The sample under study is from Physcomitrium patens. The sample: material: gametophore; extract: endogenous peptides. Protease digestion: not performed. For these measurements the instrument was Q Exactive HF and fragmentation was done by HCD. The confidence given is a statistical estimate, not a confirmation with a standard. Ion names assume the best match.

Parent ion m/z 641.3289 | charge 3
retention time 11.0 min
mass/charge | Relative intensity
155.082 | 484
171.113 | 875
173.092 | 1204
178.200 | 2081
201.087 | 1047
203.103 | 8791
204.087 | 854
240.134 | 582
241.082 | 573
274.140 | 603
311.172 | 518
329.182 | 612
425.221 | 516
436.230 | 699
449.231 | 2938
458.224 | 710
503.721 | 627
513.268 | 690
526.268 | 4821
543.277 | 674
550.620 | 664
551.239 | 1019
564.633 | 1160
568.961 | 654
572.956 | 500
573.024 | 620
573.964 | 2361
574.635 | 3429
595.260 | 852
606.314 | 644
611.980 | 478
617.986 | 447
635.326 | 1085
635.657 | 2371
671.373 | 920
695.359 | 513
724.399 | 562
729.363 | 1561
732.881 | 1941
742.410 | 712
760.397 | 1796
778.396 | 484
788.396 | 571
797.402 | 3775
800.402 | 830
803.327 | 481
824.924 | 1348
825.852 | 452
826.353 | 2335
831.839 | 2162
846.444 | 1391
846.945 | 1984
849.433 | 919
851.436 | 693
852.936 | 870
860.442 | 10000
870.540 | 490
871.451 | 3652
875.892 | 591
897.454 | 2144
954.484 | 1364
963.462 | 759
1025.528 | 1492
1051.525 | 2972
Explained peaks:
155.082 → internal-PG
173.092 → a2
201.087 → b2
203.103 → y2
274.140 → y3
311.172 → b3-H2O
329.182 → b3
436.230 → b8++
449.231 → y9++
458.224 → b4
513.268 → b10++
526.268 → y11++
574.635 → y17+++
635.326 → parent-H2O+++
635.657 → parent-NH3+++
695.359 → b14-NH3++
724.399 → b7-H2O
729.363 → y7
732.881 → y15++
742.410 → b7
788.396 → y16-H2O++
797.402 → y16++
800.402 → y8
824.924 → b16++
851.436 → b17-H2O++
852.936 → y17-NH3++
860.442 → b17++
871.451 → b8
897.454 → y9
954.484 → y10
1025.528 → b10
1051.525 → y11
Possible sequences:
  AEKEGKVEPGPAGRQNAPS (prob. 0.99)
Modifications: none
Molecular formula: C80H132N26O29
Calculated mass: 1920.9654 Da
Share of listed intensity explained: 68%
Backbone bonds with an ion: 11 of 18
Protein's organism: Physcomitrium patens
Order not shown by the fragments: A1-E2, G5-V7, G13-N16, P18-S19